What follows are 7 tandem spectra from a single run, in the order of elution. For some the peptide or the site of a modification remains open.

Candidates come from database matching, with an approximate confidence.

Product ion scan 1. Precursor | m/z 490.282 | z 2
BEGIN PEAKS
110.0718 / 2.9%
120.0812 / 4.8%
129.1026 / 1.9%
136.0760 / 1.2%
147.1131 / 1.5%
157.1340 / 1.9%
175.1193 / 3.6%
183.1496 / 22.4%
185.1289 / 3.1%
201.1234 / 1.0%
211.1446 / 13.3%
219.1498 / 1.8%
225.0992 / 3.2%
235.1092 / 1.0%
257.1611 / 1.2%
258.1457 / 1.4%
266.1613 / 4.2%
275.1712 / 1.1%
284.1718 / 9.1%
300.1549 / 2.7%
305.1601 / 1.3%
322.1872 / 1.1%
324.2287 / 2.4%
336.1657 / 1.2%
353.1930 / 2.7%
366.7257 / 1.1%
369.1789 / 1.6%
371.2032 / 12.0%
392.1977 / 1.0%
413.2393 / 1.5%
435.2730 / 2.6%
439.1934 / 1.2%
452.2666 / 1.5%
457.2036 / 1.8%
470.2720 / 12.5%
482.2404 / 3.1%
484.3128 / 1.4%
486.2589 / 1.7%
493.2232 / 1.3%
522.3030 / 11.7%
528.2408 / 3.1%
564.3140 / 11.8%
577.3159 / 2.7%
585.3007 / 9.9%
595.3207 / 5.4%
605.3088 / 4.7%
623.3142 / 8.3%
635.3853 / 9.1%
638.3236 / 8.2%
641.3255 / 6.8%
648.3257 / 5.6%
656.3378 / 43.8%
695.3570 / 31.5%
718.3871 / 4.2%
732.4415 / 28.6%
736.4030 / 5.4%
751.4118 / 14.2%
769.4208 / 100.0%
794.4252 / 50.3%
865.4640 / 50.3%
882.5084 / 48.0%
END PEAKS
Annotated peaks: 147.1131 [y1 +K], 284.1718 [y2 +H], 371.2032 [y3 +S], 470.2720 [y4 +V], 585.3007 [y5 +D], 656.3378 [y6 +A], 769.4208 [y7 +L], 882.5084 [y8 +L], 211.1446 [b2 +PL], 324.2287 [b3 +L], 129.1026 [y1-H2O], 266.1613 [y2-H2O], 353.1930 [y3-H2O], 452.2666 [y4-H2O], 638.3236 [y6-H2O], 751.4118 [y7-H2O], 183.1496 [a2], 157.1340 [internal LA-CO], 185.1289 [internal LA], 225.0992 [internal SH], 300.1549 [internal LAD], 413.2393 [internal LLAD], 439.1934 [internal DVSH], 110.0718 [Imm-H]
Plausible peptides: {"PLLADVSHK": "secure"}

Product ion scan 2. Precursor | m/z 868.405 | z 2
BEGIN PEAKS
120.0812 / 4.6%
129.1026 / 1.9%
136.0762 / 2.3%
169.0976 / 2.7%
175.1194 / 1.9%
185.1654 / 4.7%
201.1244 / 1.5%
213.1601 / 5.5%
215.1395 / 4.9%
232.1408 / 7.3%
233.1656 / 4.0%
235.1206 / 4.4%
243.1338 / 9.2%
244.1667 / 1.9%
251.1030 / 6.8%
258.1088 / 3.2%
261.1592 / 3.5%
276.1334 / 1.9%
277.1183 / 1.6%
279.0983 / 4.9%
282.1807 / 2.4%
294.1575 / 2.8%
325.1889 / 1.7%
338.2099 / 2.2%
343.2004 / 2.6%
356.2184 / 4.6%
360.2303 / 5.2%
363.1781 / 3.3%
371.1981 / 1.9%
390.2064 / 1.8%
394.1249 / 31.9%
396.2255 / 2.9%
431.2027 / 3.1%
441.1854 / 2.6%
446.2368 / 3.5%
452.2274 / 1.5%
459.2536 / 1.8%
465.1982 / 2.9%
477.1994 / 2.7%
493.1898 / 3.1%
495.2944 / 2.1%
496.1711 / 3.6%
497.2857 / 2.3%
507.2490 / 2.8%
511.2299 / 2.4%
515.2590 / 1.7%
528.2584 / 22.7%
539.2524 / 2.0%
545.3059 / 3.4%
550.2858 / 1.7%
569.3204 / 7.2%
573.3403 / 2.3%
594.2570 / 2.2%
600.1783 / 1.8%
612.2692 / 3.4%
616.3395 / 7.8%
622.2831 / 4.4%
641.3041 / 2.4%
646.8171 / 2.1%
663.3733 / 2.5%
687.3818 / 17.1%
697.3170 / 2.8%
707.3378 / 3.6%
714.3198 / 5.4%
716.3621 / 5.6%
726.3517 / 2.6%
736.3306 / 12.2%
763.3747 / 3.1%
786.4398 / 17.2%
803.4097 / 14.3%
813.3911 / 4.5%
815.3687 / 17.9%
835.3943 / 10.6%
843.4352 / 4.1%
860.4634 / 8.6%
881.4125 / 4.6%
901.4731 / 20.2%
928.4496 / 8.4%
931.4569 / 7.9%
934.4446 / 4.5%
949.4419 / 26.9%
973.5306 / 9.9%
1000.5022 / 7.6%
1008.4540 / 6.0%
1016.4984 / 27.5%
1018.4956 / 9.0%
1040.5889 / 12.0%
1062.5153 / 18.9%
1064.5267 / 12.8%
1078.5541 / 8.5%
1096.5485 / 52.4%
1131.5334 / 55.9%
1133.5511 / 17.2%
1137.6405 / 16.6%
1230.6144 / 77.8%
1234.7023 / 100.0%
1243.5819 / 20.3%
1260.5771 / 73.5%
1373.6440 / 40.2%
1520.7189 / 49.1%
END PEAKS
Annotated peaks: 431.2027 [y3 +HQF], 528.2584 [y4 +P], 714.3198 [y6 +GE], 815.3687 [y7 +T], 928.4496 [y8 +I], 1096.5485 [y10 +PA], 279.0983 [b2 +DY], 394.1249 [b3 +D], 493.1898 [b4 +V], 276.1334 [y2-H2O], 277.1183 [y2-NH3], 511.2299 [y4-NH3], 251.1030 [a2], 465.1982 [a4], 120.0812 [Imm-F], 136.0762 [Imm-Y]
Plausible peptides: {"DYDVFPAITGEPHQF": "secure"}

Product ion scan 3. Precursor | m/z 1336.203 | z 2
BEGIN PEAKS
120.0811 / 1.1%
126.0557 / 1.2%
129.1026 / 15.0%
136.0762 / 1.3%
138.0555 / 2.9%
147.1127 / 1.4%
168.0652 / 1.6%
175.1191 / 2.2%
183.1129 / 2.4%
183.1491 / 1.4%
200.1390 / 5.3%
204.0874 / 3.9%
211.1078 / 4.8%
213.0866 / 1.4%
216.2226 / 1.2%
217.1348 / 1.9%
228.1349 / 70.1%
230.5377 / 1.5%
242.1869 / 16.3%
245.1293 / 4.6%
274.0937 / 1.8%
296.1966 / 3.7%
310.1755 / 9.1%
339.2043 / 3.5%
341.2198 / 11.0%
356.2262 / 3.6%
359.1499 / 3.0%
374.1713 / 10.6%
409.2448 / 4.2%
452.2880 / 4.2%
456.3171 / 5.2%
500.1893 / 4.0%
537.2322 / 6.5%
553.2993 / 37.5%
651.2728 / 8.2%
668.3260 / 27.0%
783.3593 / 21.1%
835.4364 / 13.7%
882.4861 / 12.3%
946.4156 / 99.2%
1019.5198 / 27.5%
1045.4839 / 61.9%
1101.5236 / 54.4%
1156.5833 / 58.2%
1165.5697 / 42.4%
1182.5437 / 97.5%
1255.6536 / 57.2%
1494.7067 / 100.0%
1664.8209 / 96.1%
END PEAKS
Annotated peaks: 147.1127 [y1 +K], 310.1755 [y2 +Y], 409.2448 [y3 +V], 553.2993 [y5 +GS], 668.3260 [y6 +D], 783.3593 [y7 +D], 946.4156 [y8 +Y], 1045.4839 [y9 +V], 1182.5437 [y10 +H], 1664.8209 [y15], 228.1349 [b2 +LN], 341.2198 [b3 +I], 129.1026 [y1-H2O], 211.1078 [b2-NH3], 452.2880 [b4-NH3], 200.1390 [a2], 217.1348 [internal PF-CO], 242.1869 [internal IK], 245.1293 [internal PF], 374.1713 [internal PFE], 537.2322 [internal PFEY], 120.0811 [Imm-F], 136.0762 [Imm-Y]
Plausible peptides: {"LNIKPFEYGLAIQHVYDDGSVYK at M+2": "favoured", "LNIKPFEYGLAIQ(+0.98)HVYDDGSVYK at M+1": "outside chance"}
The 1 Da shift has two readings: isotope or deamidation.

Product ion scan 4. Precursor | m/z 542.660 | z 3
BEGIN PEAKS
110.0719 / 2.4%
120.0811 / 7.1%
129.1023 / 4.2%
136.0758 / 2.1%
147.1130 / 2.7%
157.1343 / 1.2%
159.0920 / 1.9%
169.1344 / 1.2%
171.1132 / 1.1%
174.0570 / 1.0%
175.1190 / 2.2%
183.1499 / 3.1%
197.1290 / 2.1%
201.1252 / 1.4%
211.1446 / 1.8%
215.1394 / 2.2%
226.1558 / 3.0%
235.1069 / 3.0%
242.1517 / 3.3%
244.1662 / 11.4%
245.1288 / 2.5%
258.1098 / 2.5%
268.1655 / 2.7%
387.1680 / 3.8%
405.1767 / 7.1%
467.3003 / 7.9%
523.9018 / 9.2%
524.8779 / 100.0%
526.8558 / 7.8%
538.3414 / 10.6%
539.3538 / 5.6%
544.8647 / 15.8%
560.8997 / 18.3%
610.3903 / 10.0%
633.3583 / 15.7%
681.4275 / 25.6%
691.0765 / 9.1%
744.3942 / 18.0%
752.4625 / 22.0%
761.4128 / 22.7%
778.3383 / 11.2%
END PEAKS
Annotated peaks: 147.1130 [y1 +K], 244.1662 [y2 +P], 633.3583 [y5 +EFL], 761.4128 [y6 +Q], 215.1394 [b2 +TL], 539.3538 [b5 +KPV], 610.3903 [b6 +A], 681.4275 [b7 +A], 752.4625 [b8 +A], 129.1023 [y1-H2O], 226.1558 [y2-H2O], 744.3942 [y6-NH3], 197.1290 [b2-H2O], 242.1517 [internal VAA], 268.1655 [internal PVA], 387.1680 [internal QEF-H2O], 405.1767 [internal QEF], 120.0811 [Imm-F]
Plausible peptides: {"TLKPVAAALQEFLPK": "secure"}

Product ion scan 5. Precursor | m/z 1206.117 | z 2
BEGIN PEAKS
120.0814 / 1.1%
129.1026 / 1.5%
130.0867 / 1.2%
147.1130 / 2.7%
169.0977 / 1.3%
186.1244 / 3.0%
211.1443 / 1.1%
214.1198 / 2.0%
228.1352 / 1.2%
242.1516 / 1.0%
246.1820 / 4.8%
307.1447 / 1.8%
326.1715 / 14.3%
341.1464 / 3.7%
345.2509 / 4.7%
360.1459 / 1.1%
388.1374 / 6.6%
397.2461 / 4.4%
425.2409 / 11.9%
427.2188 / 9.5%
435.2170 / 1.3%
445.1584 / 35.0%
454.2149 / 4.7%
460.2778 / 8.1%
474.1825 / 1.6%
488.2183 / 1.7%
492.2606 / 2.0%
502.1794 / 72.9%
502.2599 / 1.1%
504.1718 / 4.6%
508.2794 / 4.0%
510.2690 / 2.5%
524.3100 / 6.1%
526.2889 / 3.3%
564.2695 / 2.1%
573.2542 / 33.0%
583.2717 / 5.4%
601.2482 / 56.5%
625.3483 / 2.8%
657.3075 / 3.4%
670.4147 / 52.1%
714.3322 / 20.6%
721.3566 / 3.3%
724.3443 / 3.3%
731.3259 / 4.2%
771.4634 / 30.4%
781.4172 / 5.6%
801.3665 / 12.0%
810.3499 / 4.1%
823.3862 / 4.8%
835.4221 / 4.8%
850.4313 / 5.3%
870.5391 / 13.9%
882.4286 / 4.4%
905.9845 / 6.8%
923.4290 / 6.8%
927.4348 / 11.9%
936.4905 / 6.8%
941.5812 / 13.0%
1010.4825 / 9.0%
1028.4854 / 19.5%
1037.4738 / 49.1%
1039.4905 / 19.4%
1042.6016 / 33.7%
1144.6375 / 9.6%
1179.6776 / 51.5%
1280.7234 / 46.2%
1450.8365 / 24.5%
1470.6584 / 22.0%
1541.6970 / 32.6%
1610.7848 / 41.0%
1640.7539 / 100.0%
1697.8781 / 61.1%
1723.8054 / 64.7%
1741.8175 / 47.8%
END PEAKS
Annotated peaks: 147.1130 [y1 +K], 246.1820 [y2 +V], 345.2509 [y3 +V], 460.2778 [y4 +D], 670.4147 [y6 +PL], 771.4634 [y7 +T], 870.5391 [y8 +V], 1179.6776 [y11 +HTA], 1280.7234 [y12 +T], 1450.8365 [y14 +GL], 905.9845 [y17²⁺ +LSC(+57.02)], 388.1374 [b3 +C(+39.99)ML], 445.1584 [b4 +G], 502.1794 [b5 +G], 601.2482 [b6 +V], 714.3322 [b7 +L], 801.3665 [b8 +S], 1470.6584 [b14], 1541.6970 [b15 +A], 1640.7539 [b16 +V], 1741.8175 [b17 +T], 129.1026 [y1-H2O], 130.0867 [y1-NH3], 1723.8054 [b17-H2O], 360.1459 [a3], 474.1825 [a5], 573.2542 [a6], 211.1443 [internal PL], 214.1198 [internal GGV], 228.1352 [internal LGG], 326.1715 [internal PLD], 425.2409 [internal PLDV], 427.2188 [internal TPLD], 524.3100 [internal PLDVV]
Plausible peptides: {"C(+39.99)MLGGVLSC(+57.02)GLTHTAVTPLDVVK": "favoured"}

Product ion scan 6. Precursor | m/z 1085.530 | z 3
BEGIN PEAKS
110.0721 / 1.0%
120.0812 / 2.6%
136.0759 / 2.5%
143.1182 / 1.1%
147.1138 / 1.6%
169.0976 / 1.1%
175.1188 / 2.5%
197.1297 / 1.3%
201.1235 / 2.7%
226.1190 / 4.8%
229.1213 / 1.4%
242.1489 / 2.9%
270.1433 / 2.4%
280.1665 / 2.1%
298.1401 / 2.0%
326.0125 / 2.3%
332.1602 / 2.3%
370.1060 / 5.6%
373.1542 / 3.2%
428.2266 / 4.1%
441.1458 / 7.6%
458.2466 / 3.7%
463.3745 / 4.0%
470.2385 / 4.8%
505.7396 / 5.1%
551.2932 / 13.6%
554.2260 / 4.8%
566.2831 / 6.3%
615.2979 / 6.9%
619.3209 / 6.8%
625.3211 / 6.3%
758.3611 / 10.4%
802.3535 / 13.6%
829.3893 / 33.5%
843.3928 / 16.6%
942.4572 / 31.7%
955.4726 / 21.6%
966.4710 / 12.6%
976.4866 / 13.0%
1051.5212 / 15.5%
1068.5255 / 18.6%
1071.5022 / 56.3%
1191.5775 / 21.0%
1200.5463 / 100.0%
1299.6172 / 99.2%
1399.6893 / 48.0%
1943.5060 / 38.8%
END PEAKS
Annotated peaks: 175.1188 [y1 +R], 551.2932 [y5], 829.3893 [y7 +YD], 1071.5022 [y9 +EI], 1200.5463 [y10 +E], 1299.6172 [y11 +V], 1191.5775 [y21²⁺], 942.4572 [b10], 143.1182 [a2], 226.1190 [internal PQ], 242.1489 [internal IQ], 373.1542 [internal PQM(+15.99)], 110.0721 [Imm-H], 136.0759 [Imm-Y]
Plausible peptides: {"GLPQM(+15.99)GTLGAGNHYAEIQVVEEIYDAYAAR at M+2": "probable"}

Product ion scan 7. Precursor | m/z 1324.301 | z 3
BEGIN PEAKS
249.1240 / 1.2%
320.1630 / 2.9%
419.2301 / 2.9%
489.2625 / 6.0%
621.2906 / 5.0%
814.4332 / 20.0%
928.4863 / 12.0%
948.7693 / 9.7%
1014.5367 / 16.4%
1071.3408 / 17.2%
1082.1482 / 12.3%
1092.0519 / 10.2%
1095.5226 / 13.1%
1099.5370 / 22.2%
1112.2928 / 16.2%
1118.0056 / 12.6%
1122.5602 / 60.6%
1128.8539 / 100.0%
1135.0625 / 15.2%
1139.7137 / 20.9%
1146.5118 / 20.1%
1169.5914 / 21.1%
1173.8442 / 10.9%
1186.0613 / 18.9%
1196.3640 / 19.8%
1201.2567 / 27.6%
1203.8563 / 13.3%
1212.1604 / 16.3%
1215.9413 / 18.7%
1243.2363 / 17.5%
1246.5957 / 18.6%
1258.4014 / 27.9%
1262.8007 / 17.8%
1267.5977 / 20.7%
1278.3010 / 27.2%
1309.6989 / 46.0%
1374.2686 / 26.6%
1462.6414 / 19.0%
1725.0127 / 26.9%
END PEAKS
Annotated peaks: 489.2625 [y4], 814.4332 [y7 +PLD], 928.4863 [y8 +N], 1099.5370 [y10 +GN], 1246.5957 [y11 +F], 249.1240 [b2 +TF], 320.1630 [b3 +A], 419.2301 [b4 +V]
Plausible peptides: {"TFAVQGC(+57.02)M(+15.99)PLSSATAAAESDLLGVITDFGNNPLDDVQK at M+2": "uncertain", "TFAVQ(+0.98)GC(+57.02)M(+15.99)PLSSATAAAESDLLGVITDFGNNPLDDVQK at M+1": "outside chance"}
The 1 Da shift has two readings: isotope or deamidation.

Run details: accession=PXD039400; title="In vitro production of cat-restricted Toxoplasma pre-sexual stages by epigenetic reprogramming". Species listed for the study: Homo sapiens and Toxoplasma gondii RH. The sample: strain: RH AP2XII-1 mAID / AP2XI-2 mAID; material: infected human foreskin fibroblast cells; genotype: AP2XII-1 and AP2XI-2 conditional double knockdown (auxin-inducible degron); treatment: indole-3-acetic acid (AP2 depletion); time: 48 h; medium: DMEM with 10% fetal bovine serum. The protease used was trypsin. Spectra from Q Exactive HF.